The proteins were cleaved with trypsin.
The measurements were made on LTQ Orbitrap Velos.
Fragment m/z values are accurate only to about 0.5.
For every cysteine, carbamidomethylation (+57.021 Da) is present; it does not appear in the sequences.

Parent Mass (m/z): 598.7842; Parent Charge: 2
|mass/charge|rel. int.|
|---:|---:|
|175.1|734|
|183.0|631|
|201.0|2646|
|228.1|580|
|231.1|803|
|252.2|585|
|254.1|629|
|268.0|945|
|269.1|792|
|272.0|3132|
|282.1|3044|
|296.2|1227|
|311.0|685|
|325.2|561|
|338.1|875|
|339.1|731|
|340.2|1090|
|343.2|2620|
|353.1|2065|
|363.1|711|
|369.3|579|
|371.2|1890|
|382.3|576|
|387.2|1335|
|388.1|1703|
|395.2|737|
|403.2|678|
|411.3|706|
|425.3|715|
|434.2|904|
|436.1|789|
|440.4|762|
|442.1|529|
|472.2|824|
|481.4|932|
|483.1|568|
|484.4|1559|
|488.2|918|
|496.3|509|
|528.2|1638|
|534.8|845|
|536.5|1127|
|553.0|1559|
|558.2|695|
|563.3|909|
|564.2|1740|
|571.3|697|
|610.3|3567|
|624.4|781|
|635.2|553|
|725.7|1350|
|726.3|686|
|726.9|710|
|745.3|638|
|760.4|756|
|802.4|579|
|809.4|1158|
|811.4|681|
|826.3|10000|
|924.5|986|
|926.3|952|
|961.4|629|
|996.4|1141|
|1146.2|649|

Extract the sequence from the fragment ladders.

Given a precursor m/z of 598.7842 and a charge of 2+, the neutral mass equals 1195.554 Da.

For the y series, read from the C-terminus and start from water plus a proton (19.018):
y1 175.1: +156.1 = R
y2 338.1: +163.0 = Y
y4 496.3: +158.2 = a gap that may be A + S, or G + T (this step gives no order)
y5 610.3: +114.0 = N
y7 826.3: +216.0 = a gap that may be D + T, or E + S (this step gives no order)
y9 996.4: +170.1 = a gap that may be A + V, or G + L/I (this step gives no order)
The last y ion falls 200.2 short of MH+, which corresponds to a gap that may be A + E, or L/I + S, or T + V (this step gives no order)

Reading from the N-terminal end, the b series starts at a proton (1.007):
b2 201.0: +200.0 = a gap that may be A + E, or L/I + S, or T + V (this step gives no order)
b3 272.0: +71.0 = A
b4 371.2: +99.2 = V
b5 472.2: +101.0 = T

Given the precursor mass, the b ion at 472.2 and the y ion at 610.3 break bonds that are 115.1 apart: D

These steps get as far as [gap 200.0]AVTDN[gap 158.2]YR, leaving the gaps open.

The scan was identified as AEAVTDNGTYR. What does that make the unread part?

200.0: AE, 200.080 by calculation
158.2: GT, 158.069 by calculation
Its calculated mass is 1195.547 Da, and the precursor gives 1195.554.

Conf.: 99%
What each peak is: 826.3 (y7), 610.3 (y5), 272.0 (b3), 201.0 (b2), 343.2 (a4), 353.1 (b4-H2O), 371.2 (b4), 809.4 (y7-NH3), 996.4 (y9), 563.3 (y10++), 338.1 (y2), 472.2 (b5), 175.1 (y1), 183.0 (b2-H2O), 254.1 (b3-H2O), 496.3 (y4)